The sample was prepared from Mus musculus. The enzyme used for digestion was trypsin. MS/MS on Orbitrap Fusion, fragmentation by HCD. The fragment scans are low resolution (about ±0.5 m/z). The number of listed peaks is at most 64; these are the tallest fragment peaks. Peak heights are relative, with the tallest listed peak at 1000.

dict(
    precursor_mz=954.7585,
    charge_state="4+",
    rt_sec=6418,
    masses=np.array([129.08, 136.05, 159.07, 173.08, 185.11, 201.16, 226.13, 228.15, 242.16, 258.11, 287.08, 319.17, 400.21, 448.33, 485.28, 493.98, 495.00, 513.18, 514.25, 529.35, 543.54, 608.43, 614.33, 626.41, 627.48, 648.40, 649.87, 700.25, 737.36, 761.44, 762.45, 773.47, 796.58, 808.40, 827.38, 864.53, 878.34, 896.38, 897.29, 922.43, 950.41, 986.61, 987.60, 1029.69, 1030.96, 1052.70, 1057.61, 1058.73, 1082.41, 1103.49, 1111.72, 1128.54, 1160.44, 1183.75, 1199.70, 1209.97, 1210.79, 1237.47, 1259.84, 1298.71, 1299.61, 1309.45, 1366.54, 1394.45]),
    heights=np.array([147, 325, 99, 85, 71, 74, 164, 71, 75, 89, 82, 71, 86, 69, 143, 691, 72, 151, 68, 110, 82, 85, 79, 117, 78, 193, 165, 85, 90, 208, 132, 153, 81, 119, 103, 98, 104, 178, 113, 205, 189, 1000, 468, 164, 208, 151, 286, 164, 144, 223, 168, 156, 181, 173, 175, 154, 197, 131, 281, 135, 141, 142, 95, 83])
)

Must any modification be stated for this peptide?
Nope.

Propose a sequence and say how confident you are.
{"TAVQLLFGQAGLVVVDTAQIENKEAYAPQISLEGSR": "very strong"}

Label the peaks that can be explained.
136.05 [imm Y] | 173.08 [b2] | 319.17 [y3] | 400.21 [b4] | 448.33 [y4] | 493.98 [y9²⁺] | 529.35 [y10²⁺] | 608.43 [b6-H2O] | 626.41 [b6] | 648.40 [y6] | 761.44 [y7] | 762.45 [y7 iso1] | 773.47 [b7] | 950.41 [p-H2O⁴⁺] | 986.61 [y9] | 987.60 [y9 iso1] | 1029.69 [b10] | 1052.70 [y19²⁺] | 1057.61 [y10] | 1058.73 [y10 iso1] | 1103.49 [y20²⁺] | 1199.70 [b12] | 1259.84 [y23²⁺] | 1298.71 [b13 or b25²⁺] | 1309.45 [y24²⁺] | 1394.45 [y26²⁺]